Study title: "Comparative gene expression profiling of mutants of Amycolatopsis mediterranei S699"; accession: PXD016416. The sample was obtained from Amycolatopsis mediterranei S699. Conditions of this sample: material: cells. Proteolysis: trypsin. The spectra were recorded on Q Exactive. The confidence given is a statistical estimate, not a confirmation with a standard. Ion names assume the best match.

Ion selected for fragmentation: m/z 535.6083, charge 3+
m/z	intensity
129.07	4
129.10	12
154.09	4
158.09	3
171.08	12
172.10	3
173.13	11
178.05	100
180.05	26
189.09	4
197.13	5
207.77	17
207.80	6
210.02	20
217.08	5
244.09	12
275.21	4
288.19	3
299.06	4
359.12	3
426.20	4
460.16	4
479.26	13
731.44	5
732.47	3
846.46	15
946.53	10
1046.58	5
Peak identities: y2 +KK 275.21, y7 731.44, y8 +D 846.46, y10 +TV 1046.58, b2 +TD 217.08, b4 +DQ 460.16, y1-H2O 129.10, a2 189.09
Call: TDDQVTVDSANAIKK
Assignment confidence: very likely, 90%
Molecular formula: C66H113N19O27
Calculated monoisotopic mass: 1603.8053 Da
Explained intensity: 17%
Bonds covered: 6 of 14
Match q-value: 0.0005
Protein: Isocitrate dehydrogenase [NADP] (RAM_04255, A0A9R0U699)
Taxon: Amycolatopsis mediterranei
Observed mass: 1603.803 Da